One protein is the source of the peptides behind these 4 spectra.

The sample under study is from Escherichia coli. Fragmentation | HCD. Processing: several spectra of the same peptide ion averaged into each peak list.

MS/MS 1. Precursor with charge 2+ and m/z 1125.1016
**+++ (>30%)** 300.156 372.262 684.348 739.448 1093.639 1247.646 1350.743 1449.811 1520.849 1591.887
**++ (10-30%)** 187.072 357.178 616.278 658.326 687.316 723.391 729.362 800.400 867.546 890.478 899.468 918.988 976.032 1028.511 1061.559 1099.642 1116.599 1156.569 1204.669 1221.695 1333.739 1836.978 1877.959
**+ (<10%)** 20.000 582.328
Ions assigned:
* 372.262 = y(3) +PKK
* 739.448 = y(7)
* 867.546 = y(8) +K
* 1093.639 = y(10) +PE
* 1221.695 = y(11) +Q
* 1350.743 = y(12) +E
* 1449.811 = y(13) +V
* 1520.849 = y(14) +A
* 1591.887 = y(15) +A
* 890.478 = y(17) 2+ +GM
* 1836.978 = y(18) +G
* 918.988 = y(18) 2+
* 187.072 = b(2) +GE
* 300.156 = b(3) +I
* 658.326 = b(7)
* 729.362 = b(8) +A
* 800.400 = b(9) +A
* 899.468 = b(10) +V
* 1028.511 = b(11) +E
* 1156.569 = b(12) +Q
* 1877.959 = b(19)
* 1204.669 = y(11)-NH3
* 1116.599 = precursor-NH3 2+
* 357.178 = VEQ internal
ID: GEILGGMAAVEQPEKPAAQPKK
Probability: 99%
Could also be: none

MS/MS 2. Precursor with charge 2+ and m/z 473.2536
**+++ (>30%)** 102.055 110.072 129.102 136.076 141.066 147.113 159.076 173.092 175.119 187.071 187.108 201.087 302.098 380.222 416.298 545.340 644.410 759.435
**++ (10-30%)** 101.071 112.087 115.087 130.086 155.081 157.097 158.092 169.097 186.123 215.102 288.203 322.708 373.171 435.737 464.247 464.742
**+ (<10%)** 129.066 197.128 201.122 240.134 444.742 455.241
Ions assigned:
* 175.119 = y(1) +R
* 288.203 = y(2) +L
* 416.298 = y(3) +K
* 545.340 = y(4) +E
* 644.410 = y(5) +V
* 322.708 = y(5) 2+
* 759.435 = y(6) +D
* 380.222 = y(6) 2+
* 444.742 = y(7) 2+ +E
* 187.071 = b(2) +GE
* 302.098 = b(3) +D
* 158.092 = y(1)-NH3
* 435.737 = y(7)-H2O 2+
* 159.076 = a(2)
* 464.247 = precursor-H2O 2+
* 464.742 = precursor-NH3 2+
* 187.108 = DV-CO internal
* 215.102 = DV internal
* 102.055 = immonium E
* 112.087 = immonium R-NH3
ID: GEDVEKLR
Probability: 99%
Could also be: none

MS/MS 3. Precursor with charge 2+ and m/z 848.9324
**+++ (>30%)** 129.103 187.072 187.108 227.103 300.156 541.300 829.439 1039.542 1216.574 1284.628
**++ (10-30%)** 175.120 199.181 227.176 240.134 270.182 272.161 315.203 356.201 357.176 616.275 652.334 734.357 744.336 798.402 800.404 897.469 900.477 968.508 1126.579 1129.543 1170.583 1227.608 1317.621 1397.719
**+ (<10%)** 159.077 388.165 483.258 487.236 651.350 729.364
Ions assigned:
* 187.108 = y(2) +PA
* 315.203 = y(3) +K
* 541.300 = y(5) +PE
* 798.402 = y(7) +EQ
* 897.469 = y(8) +V
* 968.508 = y(9) +A
* 1039.542 = y(10) +A
* 1170.583 = y(11) +M
* 1227.608 = y(12) +G
* 1284.628 = y(13) +G
* 1397.719 = y(14) +L
* 187.072 = b(2) +GE
* 300.156 = b(3) +I
* 729.364 = b(8)
* 800.404 = b(9) +A
* 651.350 = y(6)-H2O
* 652.334 = y(6)-NH3
* 159.077 = a(2)
* 272.161 = a(3)
* 199.181 = IL-CO internal
* 227.103 = PE internal
* 227.176 = IL internal
* 357.176 = VEQ internal
* 483.258 = QPEK internal
ID: GEILGGMAAVEQPEKPA
Probability: 99%
Could also be: none

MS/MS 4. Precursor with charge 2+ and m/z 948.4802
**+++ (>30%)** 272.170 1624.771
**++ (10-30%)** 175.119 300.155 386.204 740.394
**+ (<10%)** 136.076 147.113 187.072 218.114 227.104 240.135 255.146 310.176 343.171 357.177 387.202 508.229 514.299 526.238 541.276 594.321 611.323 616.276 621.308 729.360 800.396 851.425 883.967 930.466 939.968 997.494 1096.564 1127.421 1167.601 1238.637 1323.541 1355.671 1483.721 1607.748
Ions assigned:
* 218.114 = y(2) +AQ
* 386.204 = y(4) +PA
* 514.299 = y(5) +K
* 740.394 = y(7) +PE
* 997.494 = y(9) +EQ
* 1096.564 = y(10) +V
* 1167.601 = y(11) +A
* 1238.637 = y(12) +A
* 1483.721 = y(15) +GGM
* 187.072 = b(2) +GE
* 300.155 = b(3) +I
* 729.360 = b(8)
* 800.396 = b(9) +A
* 851.425 = y(8)-NH3
* 939.968 = precursor-NH3 2+
* 227.104 = PE internal
* 240.135 = PAA internal
* 357.177 = VEQ internal
* 594.321 = PEKPAA internal
* 387.202 = y(4) isotope
ID: GEILGGMAAVEQPEKPAAQ
Probability: 99%
Could also be: none

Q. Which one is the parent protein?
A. Small ribosomal subunit protein uS3 (rpsC, P0A7V3).

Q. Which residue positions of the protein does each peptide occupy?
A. GEDVEKLR (81-88), GEILGGMAAVEQPEKPA (205-221), GEILGGMAAVEQPEKPAAQ (205-223), GEILGGMAAVEQPEKPAAQPKK (205-226).

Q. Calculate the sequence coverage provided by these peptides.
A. Residue count: 30 covered of 233 total (13%).